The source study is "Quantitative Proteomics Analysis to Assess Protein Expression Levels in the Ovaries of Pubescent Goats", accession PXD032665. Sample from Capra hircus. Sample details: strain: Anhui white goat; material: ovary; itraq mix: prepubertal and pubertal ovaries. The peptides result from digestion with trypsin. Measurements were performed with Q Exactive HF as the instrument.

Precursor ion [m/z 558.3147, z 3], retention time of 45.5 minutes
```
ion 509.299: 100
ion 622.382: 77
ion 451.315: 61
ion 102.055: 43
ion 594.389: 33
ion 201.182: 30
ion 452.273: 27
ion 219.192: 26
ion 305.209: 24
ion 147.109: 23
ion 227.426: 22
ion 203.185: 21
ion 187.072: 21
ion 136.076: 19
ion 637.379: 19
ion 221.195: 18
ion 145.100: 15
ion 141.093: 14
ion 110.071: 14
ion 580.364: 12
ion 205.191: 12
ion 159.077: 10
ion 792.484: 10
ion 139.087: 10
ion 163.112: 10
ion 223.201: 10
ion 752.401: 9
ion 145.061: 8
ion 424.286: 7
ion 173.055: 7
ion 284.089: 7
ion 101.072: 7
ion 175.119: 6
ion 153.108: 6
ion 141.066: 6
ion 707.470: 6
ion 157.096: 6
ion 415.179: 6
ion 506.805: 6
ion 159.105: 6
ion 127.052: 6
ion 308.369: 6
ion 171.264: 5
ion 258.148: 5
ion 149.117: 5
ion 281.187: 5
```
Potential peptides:
1. [+304.2054]-FGLLGEDGEK[+304.2054] 99%
PTMs: an iTRAQ 8-plex tag on the N-terminus and an iTRAQ 8-plex tag on K10; Elemental formula: C61[13C]14H121N17[15N]2O23; Monoisotopic mass: 1671.9293 Da; Cleavages seen: 8 of 9; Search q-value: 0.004; Neutral mass: 1671.922 Da
Matched peaks: y1 (451.32); y2 (580.36); y3 (637.38); y4 (752.40); b1 (452.27); b2 (509.30); b3 (622.38); b5 (792.48); a1 (424.29); a3 (594.39); DG-28 internal (145.06); DG internal (173.06); GE internal (187.07); LGED internal (415.18); imm. E (102.06); intact tag (305.21)